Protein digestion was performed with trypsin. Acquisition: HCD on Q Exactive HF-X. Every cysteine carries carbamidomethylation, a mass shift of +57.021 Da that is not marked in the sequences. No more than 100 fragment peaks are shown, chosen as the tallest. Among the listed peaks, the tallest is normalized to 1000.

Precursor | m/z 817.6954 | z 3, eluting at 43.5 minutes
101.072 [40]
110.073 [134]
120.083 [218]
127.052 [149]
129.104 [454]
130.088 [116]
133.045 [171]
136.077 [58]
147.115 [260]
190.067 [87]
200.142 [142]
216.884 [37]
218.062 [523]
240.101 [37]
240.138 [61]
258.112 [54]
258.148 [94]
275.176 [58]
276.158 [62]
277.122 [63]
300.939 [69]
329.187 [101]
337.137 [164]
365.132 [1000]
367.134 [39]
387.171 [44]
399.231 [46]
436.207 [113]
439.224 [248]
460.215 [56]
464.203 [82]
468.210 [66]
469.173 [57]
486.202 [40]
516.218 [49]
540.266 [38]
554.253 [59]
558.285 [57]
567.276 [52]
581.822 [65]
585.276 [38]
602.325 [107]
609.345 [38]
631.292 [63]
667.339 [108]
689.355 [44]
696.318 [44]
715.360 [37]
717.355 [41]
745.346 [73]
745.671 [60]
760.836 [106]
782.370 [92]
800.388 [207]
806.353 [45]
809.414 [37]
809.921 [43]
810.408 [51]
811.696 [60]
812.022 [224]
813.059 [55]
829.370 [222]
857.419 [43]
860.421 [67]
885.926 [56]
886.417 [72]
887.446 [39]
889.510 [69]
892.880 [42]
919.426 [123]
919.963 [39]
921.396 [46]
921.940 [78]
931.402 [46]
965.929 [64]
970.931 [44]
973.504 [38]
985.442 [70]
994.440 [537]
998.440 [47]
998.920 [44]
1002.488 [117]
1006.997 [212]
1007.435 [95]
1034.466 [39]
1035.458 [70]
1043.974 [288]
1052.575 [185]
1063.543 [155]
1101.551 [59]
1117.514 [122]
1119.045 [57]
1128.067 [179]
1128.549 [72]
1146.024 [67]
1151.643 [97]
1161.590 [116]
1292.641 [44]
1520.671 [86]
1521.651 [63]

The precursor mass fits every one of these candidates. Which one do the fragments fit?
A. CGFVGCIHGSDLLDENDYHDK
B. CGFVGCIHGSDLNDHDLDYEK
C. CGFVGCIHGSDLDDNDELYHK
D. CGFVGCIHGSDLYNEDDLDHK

B: CGFVGCIHGSDLNDHDLDYEK. How many b and y ions match? 14 for A, 21 for B, 15 for C and 15 for D.

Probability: 99%
Ion assignments: {"147.115": "y1", "276.158": "y2", "439.224": "y3", "554.253": "y4", "667.339": "y5", "782.370": "y6", "919.426": "y7", "460.215": "y7^2+", "1034.466": "y8", "631.292": "y10^2+", "1520.671": "y13", "760.836": "y13^2+", "829.370": "y14^2+", "965.929": "y16^2+", "994.440": "y17^2+", "1043.974": "y18^2+", "696.318": "y18^3+", "1117.514": "y19^2+", "745.346": "y19^3+", "1146.024": "y20^2+", "218.062": "b2", "365.132": "b3", "464.203": "b4", "931.402": "b8", "892.880": "b16^2+", "129.104": "y1-H2O", "130.088": "y1-NH3", "258.148": "y2-H2O", "985.442": "y17-H2O^2+", "1035.458": "y18-NH3^2+", "133.045": "a1", "190.067": "a2", "337.137": "a3", "436.207": "a4", "811.696": "p-H2O^3+", "812.022": "p-NH3^3+", "468.210": "internal GCIH", "110.073": "immonium H", "120.083": "immonium F", "136.077": "immonium Y"}